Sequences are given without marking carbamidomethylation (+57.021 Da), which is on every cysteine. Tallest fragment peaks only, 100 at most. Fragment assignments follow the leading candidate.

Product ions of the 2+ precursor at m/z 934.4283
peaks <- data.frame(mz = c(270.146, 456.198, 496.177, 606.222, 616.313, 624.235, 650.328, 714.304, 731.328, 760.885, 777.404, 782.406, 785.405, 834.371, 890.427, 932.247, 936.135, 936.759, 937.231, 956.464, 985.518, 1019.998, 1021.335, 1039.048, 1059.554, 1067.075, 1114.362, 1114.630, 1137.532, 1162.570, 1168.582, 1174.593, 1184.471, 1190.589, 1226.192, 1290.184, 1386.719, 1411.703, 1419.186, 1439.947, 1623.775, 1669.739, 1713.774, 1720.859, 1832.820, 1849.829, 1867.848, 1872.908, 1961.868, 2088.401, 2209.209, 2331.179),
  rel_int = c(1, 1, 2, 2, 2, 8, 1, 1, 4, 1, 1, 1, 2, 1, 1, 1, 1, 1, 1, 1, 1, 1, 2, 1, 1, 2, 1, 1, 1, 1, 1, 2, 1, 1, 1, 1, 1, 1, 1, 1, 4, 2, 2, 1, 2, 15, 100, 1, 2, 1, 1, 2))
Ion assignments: 456.198 is y3 +NWH, 731.328 is y5 +QF, 1623.775 is y13, 496.177 is b4, 624.235 is b5 +Q, 834.371 is b7 +PL, 1137.532 is b10 +FGV, 714.304 is y5-NH3, 606.222 is b5-H2O, 1867.848 is p
Top hit: EDHNQPLFGVQFNWH
ID confidence: fairly high, 90%
Mass error: -0.9 ppm
Matched intensity: 64%
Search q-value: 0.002
Species: Mus musculus
Specificity: one end was not made by the enzyme

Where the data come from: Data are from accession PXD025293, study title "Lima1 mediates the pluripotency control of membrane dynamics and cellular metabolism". organism=Mus musculus. Proximity-biotinylated lysates (1 mg) digested with LysC/trypsin; biotinylated peptides enriched with anti-biotin antibody beads; C18 Stage tips; nanoElute C18 90 min gradient; timsTOF Pro positive mode PASEF. Experimental condition: treatment: proximity-dependent biotinylation of Lima1 interactors; extract: anti-biotin antibody enrichment of biotinylated peptides. For digestion, trypsin was used. Source instrument: timsTOF Pro. Fragment m/z values are singly charged equivalents where a charge could be assigned, and as recorded otherwise.